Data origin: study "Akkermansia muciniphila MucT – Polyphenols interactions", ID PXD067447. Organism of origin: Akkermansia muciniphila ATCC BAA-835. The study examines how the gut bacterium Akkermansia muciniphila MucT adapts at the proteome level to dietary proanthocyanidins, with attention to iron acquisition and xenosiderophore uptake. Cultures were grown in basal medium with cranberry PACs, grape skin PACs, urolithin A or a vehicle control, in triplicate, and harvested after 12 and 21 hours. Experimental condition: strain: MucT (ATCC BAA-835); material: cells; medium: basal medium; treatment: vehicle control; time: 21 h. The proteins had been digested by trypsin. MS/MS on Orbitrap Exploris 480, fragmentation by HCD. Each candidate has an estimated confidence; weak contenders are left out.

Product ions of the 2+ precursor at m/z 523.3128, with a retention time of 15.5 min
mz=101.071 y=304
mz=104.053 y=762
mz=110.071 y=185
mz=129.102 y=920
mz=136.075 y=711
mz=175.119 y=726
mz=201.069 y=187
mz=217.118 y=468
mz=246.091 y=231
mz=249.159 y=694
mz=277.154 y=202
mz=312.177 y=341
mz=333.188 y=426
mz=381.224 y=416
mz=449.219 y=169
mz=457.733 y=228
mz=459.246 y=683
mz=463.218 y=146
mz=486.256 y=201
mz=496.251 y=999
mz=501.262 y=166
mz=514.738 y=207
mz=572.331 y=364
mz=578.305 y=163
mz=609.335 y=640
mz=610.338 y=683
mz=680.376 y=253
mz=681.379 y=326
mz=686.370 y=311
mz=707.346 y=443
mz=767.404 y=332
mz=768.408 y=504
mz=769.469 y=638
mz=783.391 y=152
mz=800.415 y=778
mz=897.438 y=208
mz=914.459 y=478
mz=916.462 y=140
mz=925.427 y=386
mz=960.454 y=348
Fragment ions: y3 +PHK 381.224, y6 +FLK 769.469, b2 +YI 277.154, y1-H2O 129.102, a2 249.159, imm H 110.071, imm Y 136.075
Best candidate: YIFLKPHK, 0.90
Formula: C53H80N12O10 | Monoisotopic mass: 1044.6120 Da | Precursor mass error: -0.9 ppm | Explained intensity: 23% | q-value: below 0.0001 | Protein: MscS Mechanosensitive ion channel (Amuc_1887, B2UN90) | Position in protein: 241-248 | Protein's organism: Akkermansia muciniphila | Precursor neutral mass: 1044.611 Da | Stretches of unproven order: Y1-I2, F3-K5, P6-K8
Further peaks fit a co-eluting peptide: IKEDPSQSALYTGR, 3+, precursor 522.27. Ions: y1 175.119, y3 333.188, b4 486.256, y4 496.251, y5 609.335, y6 680.376, y7 767.404